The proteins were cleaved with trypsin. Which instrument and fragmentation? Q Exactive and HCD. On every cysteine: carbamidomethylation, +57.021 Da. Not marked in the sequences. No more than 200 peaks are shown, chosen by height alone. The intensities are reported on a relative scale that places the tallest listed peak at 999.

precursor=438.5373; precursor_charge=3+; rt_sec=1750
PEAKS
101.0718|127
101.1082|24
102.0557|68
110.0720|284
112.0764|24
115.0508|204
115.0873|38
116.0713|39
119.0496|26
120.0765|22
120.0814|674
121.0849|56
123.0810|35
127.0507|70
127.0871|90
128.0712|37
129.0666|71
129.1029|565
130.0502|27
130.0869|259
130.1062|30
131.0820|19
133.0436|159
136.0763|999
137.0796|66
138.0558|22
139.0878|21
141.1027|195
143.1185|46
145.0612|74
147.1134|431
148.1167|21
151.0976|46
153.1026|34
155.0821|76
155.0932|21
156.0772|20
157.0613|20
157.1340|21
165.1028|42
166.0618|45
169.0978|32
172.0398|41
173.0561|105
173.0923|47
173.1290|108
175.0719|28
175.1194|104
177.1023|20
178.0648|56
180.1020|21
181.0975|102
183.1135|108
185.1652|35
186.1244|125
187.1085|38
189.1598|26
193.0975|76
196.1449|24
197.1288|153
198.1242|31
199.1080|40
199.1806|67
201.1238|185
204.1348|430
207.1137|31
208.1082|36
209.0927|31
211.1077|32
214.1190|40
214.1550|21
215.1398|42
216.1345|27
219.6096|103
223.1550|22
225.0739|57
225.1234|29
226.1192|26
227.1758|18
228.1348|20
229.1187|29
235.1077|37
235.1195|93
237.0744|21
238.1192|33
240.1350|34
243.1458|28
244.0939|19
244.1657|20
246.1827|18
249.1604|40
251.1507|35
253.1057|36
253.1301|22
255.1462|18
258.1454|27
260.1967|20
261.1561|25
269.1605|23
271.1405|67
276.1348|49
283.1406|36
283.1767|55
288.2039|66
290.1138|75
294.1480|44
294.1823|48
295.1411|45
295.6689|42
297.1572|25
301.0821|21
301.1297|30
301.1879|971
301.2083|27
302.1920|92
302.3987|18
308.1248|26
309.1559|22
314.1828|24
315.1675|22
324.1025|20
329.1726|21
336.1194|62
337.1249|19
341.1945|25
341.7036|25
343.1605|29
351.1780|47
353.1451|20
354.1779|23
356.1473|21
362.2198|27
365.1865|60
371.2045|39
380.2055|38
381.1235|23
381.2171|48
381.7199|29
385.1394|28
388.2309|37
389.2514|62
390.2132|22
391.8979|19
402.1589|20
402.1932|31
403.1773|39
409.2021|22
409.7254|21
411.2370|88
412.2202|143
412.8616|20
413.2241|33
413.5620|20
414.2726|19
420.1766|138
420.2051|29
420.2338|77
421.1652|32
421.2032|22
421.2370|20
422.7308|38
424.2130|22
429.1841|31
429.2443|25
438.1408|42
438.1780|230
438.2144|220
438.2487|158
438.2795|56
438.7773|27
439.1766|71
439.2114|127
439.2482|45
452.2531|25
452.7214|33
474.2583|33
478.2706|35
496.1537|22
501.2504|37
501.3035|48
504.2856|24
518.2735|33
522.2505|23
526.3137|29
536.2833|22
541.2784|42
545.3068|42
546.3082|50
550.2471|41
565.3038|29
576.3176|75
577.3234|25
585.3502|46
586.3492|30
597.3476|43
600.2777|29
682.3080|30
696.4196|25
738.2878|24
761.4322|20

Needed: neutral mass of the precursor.
Neutral mass: 1312.590 Da; formula: (m/z − 1.00728) × 3.

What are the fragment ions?
m/z 147.1134: y1
m/z 204.1348: y2
m/z 301.1879: y3
m/z 151.0976: y3^2
m/z 429.2443: y4
m/z 576.3176: y5
m/z 173.0561: b2
m/z 336.1194: b3
m/z 496.1537: b4
m/z 738.2878: b5
m/z 129.1029: y1-H2O
m/z 130.0869: y1-NH3
m/z 186.1244: y2-H2O
m/z 187.1085: y2-NH3
m/z 283.1767: y3-H2O
m/z 411.2370: y4-H2O
m/z 412.2202: y4-NH3
m/z 145.0612: a2
m/z 308.1248: a3
m/z 127.0871: internal-PG-CO
m/z 155.0821: internal-PG
m/z 198.1242: internal-QP-CO
m/z 226.1192: internal-QP
m/z 276.1348: internal-FQ
m/z 283.1406: internal-QPG
m/z 324.1025: internal-YC
m/z 362.2198: internal-K[+114.0429]F-CO
m/z 381.1235: internal-GYC
m/z 390.2132: internal-K[+114.0429]F
m/z 403.1773: internal-CK[+114.0429]
m/z 518.2735: internal-K[+114.0429]FQ
m/z 550.2471: internal-CK[+114.0429]F
m/z 101.0718: immonium Q
m/z 101.1082: immonium K
m/z 120.0814: immonium F
m/z 133.0436: immonium C(cam)
m/z 136.0763: immonium Y
m/z 121.0849: immonium F 13C
m/z 130.1062: y1-H2O 13C
m/z 137.0796: immonium Y 13C
m/z 148.1167: y1 13C
m/z 302.1920: y3 13C
m/z 337.1249: b3 13C
m/z 413.2241: y4-NH3 13C
m/z 577.3234: y5 13C

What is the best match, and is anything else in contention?
DGYCK[+114.0429]FQPGK (0.99)

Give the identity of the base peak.
Ion immonium Y is the peak at m/z 136.0763: the immonium ion of tyrosine.

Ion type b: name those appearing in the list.
b2, b3, b4 and b5.

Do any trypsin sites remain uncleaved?
No missed cleavages.

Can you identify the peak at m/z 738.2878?
The ion at m/z 738.2878 is b5, corresponding to the first 5 residues (DGYCK), charge 1+.